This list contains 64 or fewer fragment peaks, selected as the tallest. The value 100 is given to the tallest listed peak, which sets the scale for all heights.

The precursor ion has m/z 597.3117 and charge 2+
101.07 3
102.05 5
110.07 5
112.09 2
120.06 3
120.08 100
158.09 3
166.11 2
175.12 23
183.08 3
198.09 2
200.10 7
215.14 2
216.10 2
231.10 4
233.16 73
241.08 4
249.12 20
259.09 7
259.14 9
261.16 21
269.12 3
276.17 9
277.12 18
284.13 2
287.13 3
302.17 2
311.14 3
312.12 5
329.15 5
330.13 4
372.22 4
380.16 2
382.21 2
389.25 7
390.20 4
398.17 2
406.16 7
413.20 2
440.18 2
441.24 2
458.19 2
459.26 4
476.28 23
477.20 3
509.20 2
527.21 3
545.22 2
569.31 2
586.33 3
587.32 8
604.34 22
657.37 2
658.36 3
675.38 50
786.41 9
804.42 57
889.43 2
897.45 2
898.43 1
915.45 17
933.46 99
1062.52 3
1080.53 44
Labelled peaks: 175.12: y1 +R, 276.17: y2 +T, 389.25: y3 +L, 476.28: y4 +S, 604.34: y5 +Q, 675.38: y6 +A, 804.42: y7 +E, 933.46: y8 +E, 1080.53: y9 +F, 261.16: b2 +IF, 390.20: b3 +E, 158.09: y1-NH3, 259.14: y2-NH3, 372.22: y3-NH3, 459.26: y4-NH3, 586.33: y5-H2O, 587.32: y5-NH3, 657.37: y6-H2O, 658.36: y6-NH3, 786.41: y7-H2O, 915.45: y8-H2O, 1062.52: y9-H2O, 233.16: a2, 198.09: int(QS-H2O), 200.10: int(AQ), 215.14: int(LT), 216.10: int(QS), 231.10: int(EE-CO), 241.08: int(EE-H2O), 249.12: int(FE-CO), 259.09: int(EE), 269.12: int(AQS-H2O), 277.12: int(FE), 287.13: int(AQS), 302.17: int(SLT), 311.14: int(EAQ-H2O), 312.12: int(EEA-H2O), 329.15: int(EAQ), 330.13: int(EEA), 406.16: int(FEE), 458.19: int(EEAQ), 477.20: int(FEEA), 101.07: Imm-Q, 102.05: Imm-E, 112.09: Imm-R-NH3, 120.08: Imm-F
Possible sequences:
1) IFEEAQSLTR | confident
Modifications: none
Chemical formula: C52H84N14O18
Error: +0.0 ppm
Cleavages seen: 9 of 9
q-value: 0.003
Measured neutral mass: 1192.609 Da
Residues whose order the peaks leave open: none

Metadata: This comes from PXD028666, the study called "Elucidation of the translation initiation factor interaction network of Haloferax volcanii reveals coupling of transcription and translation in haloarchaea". The analysed material came from Haloferax volcanii. The sample: material: cytoplasmic extract, nickel affinity eluate; extract: His6-tag co-affinity isolation, tryptic digest. Peptides were produced with trypsin as the protease. Data were collected with HCD fragmentation on LTQ Orbitrap Velos.